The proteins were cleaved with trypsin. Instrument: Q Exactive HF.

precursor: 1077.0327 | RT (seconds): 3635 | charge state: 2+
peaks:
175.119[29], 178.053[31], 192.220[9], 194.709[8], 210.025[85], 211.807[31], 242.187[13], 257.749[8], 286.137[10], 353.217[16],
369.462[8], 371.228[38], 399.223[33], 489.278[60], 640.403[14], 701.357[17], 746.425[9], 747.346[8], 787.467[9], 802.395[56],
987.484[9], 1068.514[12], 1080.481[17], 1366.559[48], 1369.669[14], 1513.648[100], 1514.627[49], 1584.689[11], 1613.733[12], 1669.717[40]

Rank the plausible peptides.
LKELGVFGNDYDTPDGTGVR
Posterior probability: 0.99

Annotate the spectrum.
y1+ = 175.119; b2+ = 242.187; b3-H2O+ = 353.217; b3+ = 371.228; internal-ELGV = 399.223; y5+ = 489.278; b6+ = 640.403; y7+ = 701.357; b7+ = 787.467; y8+ = 802.395; precursor-NH3++ = 1068.514; y10+ = 1080.481; y14+ = 1513.648; y16+ = 1669.717

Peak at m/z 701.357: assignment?
The peak at m/z 701.357 is the ion y7+, which here means the last 7 residues (PDGTGVR), charge 1+.